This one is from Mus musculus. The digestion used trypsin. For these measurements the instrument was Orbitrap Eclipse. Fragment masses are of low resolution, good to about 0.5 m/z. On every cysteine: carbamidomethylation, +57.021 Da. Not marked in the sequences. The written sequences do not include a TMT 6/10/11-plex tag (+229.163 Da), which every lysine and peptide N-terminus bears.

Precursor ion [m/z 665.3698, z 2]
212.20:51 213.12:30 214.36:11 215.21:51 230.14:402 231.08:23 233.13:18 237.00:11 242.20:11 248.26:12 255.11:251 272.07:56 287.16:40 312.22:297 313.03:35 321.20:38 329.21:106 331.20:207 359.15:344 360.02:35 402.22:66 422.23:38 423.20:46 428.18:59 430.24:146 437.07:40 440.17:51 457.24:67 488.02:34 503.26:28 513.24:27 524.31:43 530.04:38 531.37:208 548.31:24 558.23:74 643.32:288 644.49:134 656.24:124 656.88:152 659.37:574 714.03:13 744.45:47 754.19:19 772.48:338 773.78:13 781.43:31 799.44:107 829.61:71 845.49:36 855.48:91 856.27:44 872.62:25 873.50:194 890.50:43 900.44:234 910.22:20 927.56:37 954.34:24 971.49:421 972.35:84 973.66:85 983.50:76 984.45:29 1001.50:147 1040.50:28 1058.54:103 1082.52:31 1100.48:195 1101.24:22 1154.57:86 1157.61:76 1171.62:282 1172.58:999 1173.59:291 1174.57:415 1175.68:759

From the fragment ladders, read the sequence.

From precursor m/z 665.3698 and charge 2+, the neutral mass comes to 1328.725 Da.

The y series goes from the C-terminus, and its starting value is water plus a proton (19.018):
y2 272.07: +253.05 = maybe P + R; order not shown
y3 329.21: +57.14 = G
y4 457.24: +128.03 = Q
y5 558.23: +100.99 = T
y7 799.44: +241.21 = maybe L/I + Q; order not shown
y8 900.44: +101.00 = T
y9 971.49: +71.05 = A
Subtracting the last y ion from MH+: 358.24 = E with the terminal +229.16

The b-ion series, read from the N-terminus, with a start of 1.007 (one proton):
b1 359.15: +358.14 = E with the terminal +229.16
b2 430.24: +71.09 = A
b3 531.37: +101.13 = T
b4 659.37: +128.00 = Q
b5 772.48: +113.11 = L/I
b6 873.50: +101.02 = T
b7 1001.50: +128.00 = Q
b8 1058.54: +57.04 = G
Mass difference, last b ion to MH+ minus H2O: 253.18 = maybe P + R; order not shown

These singly charged ions give only part of the sequence: EATQLTQG{253.05}. Leu and Ile weigh the same, so both are written L.

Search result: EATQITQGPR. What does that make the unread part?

Gap 253.05 -> PR (253.154)
Total: 1328.725 Da calculated, 1328.725 Da from the precursor.

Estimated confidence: almost certain, 99%
Peaks accounted for:
mz,ion
255.11,y2-NH3
272.07,y2
312.22,y3-NH3
329.21,y3
331.20,a1
359.15,b1
360.02,b1 iso1
402.22,a2
430.24,b2
440.17,y4-NH3
457.24,y4
503.26,a3
513.24,b3-H2O
531.37,b3
558.23,y5
656.24,precursor-H2O++
659.37,b4
744.45,a5
772.48,b5
781.43,y7-H2O
799.44,y7
845.49,a6
855.48,b6-H2O
873.50,b6
900.44,y8
971.49,y9
972.35,y9 iso1
983.50,b7-H2O
1001.50,b7
1040.50,b8-H2O
1058.54,b8